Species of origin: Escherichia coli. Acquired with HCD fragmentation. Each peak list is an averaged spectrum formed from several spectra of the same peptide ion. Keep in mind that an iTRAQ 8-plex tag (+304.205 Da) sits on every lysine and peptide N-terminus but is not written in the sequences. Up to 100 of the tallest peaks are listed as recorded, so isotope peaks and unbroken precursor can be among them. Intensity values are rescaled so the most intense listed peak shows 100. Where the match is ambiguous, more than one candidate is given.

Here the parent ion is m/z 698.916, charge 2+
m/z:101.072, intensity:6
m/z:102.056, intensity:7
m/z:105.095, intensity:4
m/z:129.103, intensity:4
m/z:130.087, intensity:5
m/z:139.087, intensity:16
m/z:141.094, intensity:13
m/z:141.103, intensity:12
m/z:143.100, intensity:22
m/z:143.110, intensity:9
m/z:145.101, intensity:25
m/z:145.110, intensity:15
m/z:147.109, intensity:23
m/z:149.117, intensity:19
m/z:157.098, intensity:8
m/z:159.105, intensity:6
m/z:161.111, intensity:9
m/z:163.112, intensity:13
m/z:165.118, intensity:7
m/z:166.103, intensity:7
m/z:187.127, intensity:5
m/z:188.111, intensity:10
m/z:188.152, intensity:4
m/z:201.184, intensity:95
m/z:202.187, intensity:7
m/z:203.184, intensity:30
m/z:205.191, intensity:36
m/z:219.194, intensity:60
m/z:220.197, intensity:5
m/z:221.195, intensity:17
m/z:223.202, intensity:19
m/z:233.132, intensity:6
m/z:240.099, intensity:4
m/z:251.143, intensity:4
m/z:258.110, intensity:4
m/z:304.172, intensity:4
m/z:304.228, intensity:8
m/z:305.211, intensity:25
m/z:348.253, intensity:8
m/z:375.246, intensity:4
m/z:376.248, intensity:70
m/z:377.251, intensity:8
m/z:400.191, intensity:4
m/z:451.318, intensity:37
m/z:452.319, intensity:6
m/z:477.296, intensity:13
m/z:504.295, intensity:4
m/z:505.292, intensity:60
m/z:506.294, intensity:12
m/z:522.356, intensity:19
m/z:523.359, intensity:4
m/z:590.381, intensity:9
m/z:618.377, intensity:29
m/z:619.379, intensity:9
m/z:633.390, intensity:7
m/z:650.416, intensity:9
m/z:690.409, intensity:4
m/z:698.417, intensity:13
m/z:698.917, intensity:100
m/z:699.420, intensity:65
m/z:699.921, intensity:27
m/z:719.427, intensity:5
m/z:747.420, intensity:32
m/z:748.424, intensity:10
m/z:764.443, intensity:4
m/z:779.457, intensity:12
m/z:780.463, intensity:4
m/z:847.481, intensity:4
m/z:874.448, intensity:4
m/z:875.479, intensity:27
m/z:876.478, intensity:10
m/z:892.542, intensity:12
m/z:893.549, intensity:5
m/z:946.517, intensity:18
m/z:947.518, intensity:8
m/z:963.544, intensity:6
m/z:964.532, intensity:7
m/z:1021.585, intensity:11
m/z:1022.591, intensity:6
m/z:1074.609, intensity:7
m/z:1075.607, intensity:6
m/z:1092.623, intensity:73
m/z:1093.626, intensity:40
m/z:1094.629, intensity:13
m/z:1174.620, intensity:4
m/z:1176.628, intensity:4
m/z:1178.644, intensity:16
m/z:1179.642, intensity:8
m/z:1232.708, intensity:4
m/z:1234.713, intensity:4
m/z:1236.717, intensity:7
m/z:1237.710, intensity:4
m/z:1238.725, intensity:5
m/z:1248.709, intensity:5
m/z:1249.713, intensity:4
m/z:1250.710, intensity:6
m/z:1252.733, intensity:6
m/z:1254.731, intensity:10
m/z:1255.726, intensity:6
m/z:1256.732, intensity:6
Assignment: AELEQAK
Probability: 99%
Other candidates: nothing close
Modifications: only the fixed ones; Protein: Chaperone protein ClpB (clpB, P63284); Location: 477-483; Stretches of unproven order: none
Peak identities:
  101.072 immonium Q
  102.056 immonium E
  305.211 tag ion
  348.253 a1
  376.248 b1
  377.251 b1 iso1
  451.318 y1
  452.319 y1 iso1
  477.296 a2
  505.292 b2
  506.294 b2 iso1
  522.356 y2
  523.359 y2 iso1
  590.381 a3
  618.377 b3
  619.379 b3 iso1
  633.390 y3-NH3
  650.416 y3
  690.409 p-NH3++
  698.917 p++
  699.420 p++ iso1
  699.921 p++ iso2
  719.427 a4
  747.420 b4
  748.424 b4 iso1
  779.457 y4
  780.463 y4 iso1
  847.481 a5
  875.479 b5
  876.478 b5 iso1
  892.542 y5
  893.549 y5 iso1
  946.517 b6
  947.518 b6 iso1
  1021.585 y6
  1022.591 y6 iso1